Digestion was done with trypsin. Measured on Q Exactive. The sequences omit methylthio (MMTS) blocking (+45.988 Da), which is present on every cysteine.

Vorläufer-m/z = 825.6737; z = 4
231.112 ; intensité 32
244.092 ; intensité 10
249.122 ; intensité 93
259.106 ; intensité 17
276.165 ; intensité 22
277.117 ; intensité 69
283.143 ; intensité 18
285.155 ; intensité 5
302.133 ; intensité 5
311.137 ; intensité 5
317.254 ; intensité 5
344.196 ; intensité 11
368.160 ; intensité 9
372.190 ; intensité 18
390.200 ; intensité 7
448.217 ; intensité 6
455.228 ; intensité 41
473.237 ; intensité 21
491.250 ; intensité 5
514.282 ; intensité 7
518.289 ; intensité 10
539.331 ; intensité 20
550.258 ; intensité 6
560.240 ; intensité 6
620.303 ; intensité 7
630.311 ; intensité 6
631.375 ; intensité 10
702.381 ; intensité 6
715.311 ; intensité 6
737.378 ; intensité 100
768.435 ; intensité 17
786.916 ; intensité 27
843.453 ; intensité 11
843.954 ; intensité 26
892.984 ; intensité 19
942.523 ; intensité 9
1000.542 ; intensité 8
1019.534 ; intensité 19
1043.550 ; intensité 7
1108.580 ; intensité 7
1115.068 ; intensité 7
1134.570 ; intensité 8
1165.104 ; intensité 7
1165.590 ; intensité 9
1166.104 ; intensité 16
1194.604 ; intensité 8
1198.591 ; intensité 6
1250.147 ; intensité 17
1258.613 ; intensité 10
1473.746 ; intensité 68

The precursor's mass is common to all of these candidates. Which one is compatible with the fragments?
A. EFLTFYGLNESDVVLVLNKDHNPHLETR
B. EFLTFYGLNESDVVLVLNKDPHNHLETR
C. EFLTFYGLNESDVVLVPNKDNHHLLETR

EFLTFYGLNESDVVLVPNKDNHHLLETR (C).

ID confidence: very high, 99%
Matched peaks:
- 276.17: y2
- 518.29: y4
- 631.38: y5
- 768.44: y6
- 1019.53: y8
- 1134.57: y9
- 1473.75: y12
- 737.38: y12++
- 786.92: y13++
- 843.45: y14++
- 892.98: y15++
- 942.52: y16++
- 1043.55: y18++
- 1165.10: y20++
- 1250.15: y22++
- 277.12: b2
- 390.20: b3
- 491.25: b4
- 259.11: b2-H2O
- 372.19: b3-H2O
- 473.24: b4-H2O
- 620.30: b5-H2O
- 249.12: a2
- 244.09: internal NE
- 283.14: internal FY-CO
- 285.16: internal GLN
- 302.13: internal SDV
- 311.14: internal FY
- 368.16: internal FYG
- 448.22: internal YGLN